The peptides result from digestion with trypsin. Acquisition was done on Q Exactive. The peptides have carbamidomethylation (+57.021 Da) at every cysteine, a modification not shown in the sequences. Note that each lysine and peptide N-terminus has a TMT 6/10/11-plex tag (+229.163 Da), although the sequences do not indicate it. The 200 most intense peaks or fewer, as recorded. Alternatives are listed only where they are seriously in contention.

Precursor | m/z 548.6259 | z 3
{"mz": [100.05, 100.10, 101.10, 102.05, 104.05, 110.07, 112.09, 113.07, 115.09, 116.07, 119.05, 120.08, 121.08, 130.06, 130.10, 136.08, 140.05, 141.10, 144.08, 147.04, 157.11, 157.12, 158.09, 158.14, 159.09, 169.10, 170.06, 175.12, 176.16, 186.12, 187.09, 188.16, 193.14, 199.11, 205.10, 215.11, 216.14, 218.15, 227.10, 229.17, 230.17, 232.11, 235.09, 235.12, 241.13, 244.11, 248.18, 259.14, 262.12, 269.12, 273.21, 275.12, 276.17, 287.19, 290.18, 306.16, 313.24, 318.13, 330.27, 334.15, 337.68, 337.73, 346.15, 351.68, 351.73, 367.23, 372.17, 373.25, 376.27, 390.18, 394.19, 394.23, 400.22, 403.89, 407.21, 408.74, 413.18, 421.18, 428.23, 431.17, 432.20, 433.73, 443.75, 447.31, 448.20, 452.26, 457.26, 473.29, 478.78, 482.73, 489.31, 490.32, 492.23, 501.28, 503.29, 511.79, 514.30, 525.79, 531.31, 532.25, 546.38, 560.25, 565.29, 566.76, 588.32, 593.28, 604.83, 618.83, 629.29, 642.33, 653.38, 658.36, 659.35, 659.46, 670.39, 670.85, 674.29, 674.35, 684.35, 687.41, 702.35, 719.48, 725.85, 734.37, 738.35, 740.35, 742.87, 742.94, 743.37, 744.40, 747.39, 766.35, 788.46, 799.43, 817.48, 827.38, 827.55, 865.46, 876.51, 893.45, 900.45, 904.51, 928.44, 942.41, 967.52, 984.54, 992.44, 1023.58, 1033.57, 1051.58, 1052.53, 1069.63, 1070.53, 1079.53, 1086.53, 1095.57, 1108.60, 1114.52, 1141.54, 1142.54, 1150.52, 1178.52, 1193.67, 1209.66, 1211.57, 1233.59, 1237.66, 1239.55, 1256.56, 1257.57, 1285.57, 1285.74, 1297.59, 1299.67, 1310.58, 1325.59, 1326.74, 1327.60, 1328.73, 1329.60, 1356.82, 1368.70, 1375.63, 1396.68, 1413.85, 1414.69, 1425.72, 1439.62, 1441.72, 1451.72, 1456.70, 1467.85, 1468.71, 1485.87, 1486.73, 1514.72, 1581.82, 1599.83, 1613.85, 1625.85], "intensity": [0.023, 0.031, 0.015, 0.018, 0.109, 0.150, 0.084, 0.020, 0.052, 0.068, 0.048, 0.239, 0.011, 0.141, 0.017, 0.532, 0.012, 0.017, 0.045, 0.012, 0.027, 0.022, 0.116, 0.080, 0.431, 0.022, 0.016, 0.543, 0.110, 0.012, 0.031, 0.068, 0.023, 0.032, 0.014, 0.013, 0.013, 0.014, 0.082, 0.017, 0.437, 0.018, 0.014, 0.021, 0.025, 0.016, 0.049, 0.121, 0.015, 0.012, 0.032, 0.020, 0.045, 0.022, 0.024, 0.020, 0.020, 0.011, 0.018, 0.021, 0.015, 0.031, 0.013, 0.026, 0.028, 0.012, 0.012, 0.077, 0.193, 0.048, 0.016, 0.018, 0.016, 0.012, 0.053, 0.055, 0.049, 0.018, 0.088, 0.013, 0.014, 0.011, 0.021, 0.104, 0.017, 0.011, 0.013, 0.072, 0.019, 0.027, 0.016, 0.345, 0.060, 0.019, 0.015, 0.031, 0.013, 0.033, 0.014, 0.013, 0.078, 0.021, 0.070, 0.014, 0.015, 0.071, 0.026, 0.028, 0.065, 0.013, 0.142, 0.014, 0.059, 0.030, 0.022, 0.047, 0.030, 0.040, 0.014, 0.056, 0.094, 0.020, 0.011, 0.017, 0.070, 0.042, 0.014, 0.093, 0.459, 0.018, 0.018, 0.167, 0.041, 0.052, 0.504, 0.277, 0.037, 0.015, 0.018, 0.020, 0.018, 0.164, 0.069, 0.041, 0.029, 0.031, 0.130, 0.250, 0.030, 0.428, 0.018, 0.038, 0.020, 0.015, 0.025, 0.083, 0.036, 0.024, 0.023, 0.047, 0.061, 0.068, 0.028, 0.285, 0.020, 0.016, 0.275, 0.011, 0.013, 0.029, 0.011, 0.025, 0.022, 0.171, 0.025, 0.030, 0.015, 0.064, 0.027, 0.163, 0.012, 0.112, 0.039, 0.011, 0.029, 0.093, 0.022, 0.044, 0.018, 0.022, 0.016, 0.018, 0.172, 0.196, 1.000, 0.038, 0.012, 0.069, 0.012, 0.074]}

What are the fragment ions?
175.12,y1 +R
276.17,y2 +T
407.21,y3 +M
593.28,y4 +W
740.35,y5 +F
827.38,y6 +S
942.41,y7 +D
1299.67,y8 +K
351.73,b2(2+) +DK
817.48,b3 +D
904.51,b4 +S
1051.58,b5 +F
1237.66,b6 +W
1368.70,b7 +M
157.11,y1-H2O
158.09,y1-NH3
259.14,y2-NH3
390.18,y3-NH3
443.75,b4-H2O(2+)
1033.57,b5-H2O
1451.72,b8-H2O
876.51,a4
1023.58,a5
1209.66,a6
421.18,int(SFW)
104.05,M immonium
112.09,R-NH3 immonium
120.08,F immonium
159.09,W immonium
230.17,whole tag
121.08,F immonium M+1

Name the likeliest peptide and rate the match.
- DKDSFWMTR | near certain, 99%

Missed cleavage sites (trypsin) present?
Number missed: 1, directly after K2.

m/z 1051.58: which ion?
m/z 1051.58 is b5: the first 5 residues (DKDSF), charge 1+.

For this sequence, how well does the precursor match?
Expected m/z 548.6254; deviation +0.9 ppm.